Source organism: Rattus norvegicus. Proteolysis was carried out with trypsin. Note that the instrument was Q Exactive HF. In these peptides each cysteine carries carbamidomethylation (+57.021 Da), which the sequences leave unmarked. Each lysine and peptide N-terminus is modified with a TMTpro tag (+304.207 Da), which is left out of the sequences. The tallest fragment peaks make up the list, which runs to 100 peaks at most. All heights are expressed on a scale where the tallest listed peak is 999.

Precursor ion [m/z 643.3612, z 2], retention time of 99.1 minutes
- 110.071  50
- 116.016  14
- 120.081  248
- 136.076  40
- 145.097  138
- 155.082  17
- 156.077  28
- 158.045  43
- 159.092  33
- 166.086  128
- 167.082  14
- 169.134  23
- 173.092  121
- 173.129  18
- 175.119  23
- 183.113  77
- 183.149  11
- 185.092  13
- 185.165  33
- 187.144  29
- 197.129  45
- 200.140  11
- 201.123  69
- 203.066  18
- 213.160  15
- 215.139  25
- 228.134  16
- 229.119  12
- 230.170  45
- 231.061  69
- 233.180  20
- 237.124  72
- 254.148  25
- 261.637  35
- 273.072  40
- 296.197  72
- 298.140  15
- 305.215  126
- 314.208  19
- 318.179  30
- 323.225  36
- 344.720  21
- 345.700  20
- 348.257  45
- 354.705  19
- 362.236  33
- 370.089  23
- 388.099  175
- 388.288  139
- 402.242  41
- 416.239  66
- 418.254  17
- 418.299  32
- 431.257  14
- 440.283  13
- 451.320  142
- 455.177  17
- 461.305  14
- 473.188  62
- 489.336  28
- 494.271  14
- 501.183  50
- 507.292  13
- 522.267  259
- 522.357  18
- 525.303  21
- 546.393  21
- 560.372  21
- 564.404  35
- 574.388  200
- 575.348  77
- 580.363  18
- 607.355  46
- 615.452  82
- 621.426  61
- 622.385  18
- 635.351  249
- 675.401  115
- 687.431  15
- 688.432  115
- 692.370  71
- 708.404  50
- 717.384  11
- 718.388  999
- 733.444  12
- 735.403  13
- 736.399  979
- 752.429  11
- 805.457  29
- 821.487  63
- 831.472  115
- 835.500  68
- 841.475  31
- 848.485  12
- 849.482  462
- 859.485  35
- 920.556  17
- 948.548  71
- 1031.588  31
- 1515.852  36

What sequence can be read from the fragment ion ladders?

Precursor (2+) at m/z 643.3612: neutral mass 1284.708 Da.

The b series goes from the N-terminus, and its starting value is a proton (1.007):
b1 362.236: +361.229 = G with the terminal +304.21
b2 522.267: +160.031 = C(+57.02)
b3 635.351: +113.084 = L/I
b4 736.399: +101.048 = T
b5 849.482: +113.083 = L/I
b6 948.548: +99.066 = V
What is left from the last b ion to MH+ less water: 319.16 = a mass that would fit R + Y

Reading, N- to C-terminus: GCLTLV(319.16 Da) (unresolved stretches are given as masses). Mass does not tell L from I, so L stands for either.

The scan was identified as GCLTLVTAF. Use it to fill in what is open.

TAF accounts for the 319.16 gap (calc. 319.153).
Whole peptide: calculated 1284.707 Da, measured 1284.708.

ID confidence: 99%
Explained peaks: 120.08: Imm-F | 145.10: int(TA-CO) | 155.08: int(TA-H2O) | 166.09: y1 | 173.09: int(TA) | 173.13: int(VT-CO) | 183.11: int(VT-H2O) | 185.17: int(LV-CO) | 187.14: int(LT-CO) | 197.13: int(LT-H2O) | 201.12: int(VT) | 213.16: int(LV) | 215.14: int(LT) | 237.12: y2 | 296.20: int(TLV-H2O) | 305.22: tag ion | 314.21: int(TLV) | 362.24: b1 | 494.27: a2 | 522.27: b2 | 607.36: a3 | 635.35: b3 | 708.40: a4 | 718.39: b4-H2O | 736.40: b4 | 821.49: a5 | 831.47: b5-H2O | 849.48: b5 | 920.56: a6 | 948.55: b6 | 1031.59: b7-H2O